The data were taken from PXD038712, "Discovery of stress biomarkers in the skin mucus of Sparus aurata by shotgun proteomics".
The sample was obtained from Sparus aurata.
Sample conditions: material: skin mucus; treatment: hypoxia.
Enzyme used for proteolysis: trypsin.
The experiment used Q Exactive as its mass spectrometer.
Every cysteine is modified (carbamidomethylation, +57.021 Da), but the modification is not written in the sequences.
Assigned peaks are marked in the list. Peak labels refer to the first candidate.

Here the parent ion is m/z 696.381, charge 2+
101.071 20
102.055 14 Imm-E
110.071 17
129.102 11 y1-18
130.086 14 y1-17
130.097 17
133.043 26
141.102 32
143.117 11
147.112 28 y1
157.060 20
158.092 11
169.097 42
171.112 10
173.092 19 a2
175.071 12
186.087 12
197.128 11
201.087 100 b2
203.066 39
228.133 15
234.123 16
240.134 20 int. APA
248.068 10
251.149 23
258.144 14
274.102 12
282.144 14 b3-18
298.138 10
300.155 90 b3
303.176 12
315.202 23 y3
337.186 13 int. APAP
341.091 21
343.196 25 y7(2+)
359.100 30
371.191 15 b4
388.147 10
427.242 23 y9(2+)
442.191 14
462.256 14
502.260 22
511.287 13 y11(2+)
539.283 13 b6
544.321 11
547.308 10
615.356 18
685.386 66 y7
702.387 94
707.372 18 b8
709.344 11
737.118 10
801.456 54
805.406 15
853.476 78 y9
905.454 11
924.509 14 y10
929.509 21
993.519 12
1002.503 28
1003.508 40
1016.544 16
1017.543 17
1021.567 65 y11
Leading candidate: AEVAPAPAPTTAPAK (confidence 99%)
Bond coverage: 8 of 14; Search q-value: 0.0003; Precursor neutral mass: 1390.747 Da; Order taken from the database: A1-E2, P7-A8, P9-A12, P13-A14
Probably co-isolated: SDANPTNEVSVEK (2+, m/z 695.33): b2 203.07, b3 274.10, b4 388.15, y4 462.26, y8 905.45, y9 1002.50